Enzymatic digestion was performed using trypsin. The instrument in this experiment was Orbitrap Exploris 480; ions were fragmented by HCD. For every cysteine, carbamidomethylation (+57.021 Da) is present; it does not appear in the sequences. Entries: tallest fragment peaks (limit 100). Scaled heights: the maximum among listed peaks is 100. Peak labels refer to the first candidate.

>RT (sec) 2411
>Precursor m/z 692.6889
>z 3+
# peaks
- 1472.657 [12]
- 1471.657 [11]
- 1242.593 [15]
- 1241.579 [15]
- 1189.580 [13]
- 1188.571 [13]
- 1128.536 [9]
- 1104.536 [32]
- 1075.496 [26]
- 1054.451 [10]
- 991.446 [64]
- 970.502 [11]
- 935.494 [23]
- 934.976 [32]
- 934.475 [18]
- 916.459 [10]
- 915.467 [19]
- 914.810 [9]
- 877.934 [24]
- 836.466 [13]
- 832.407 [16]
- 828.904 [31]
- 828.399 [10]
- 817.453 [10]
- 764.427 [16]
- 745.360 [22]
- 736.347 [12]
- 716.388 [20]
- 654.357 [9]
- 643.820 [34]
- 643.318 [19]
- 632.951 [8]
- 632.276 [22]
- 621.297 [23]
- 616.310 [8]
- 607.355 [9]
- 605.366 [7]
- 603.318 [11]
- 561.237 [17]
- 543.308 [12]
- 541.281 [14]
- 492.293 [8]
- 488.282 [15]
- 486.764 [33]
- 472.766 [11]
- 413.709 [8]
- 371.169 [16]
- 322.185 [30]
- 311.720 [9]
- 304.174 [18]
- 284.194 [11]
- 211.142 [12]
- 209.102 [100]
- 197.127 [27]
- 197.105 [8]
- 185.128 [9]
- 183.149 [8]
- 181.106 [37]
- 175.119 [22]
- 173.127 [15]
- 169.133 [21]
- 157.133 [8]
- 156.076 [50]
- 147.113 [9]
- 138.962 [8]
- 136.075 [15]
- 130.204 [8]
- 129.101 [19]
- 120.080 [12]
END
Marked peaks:
ion	m/z
int. AI-CO	157.133
y1	175.119
a2	181.106
int. AI	185.128
b2	209.102
int. AIV	284.194
b3-H2O	304.174
b3	322.185
b9 2+	486.764
y4	488.282
b5	492.293
b10 2+	543.308
y5	603.318
b6	605.366
y10 2+	621.297
y6	716.388
y12 2+	736.347
b8-H2O	817.453
y14 2+	828.399
y15 2+	877.934
y16 2+	934.475
y16 2+ isotope	934.976
y8	991.446
y9	1104.536
y10	1241.579
y10 isotope	1242.593
y12	1471.657
y12 isotope	1472.657
Candidate: HAIVAITEHICDIDELAR (confident, 99%)
PTMs: only the fixed ones
Molecular formula: C89H146N26O29S
Calculated mass: 2075.0470 Da
Intensity explained: 49%
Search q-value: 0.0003
Order taken from the database: H1-A2, T7-E8, C11-D12, E15-A17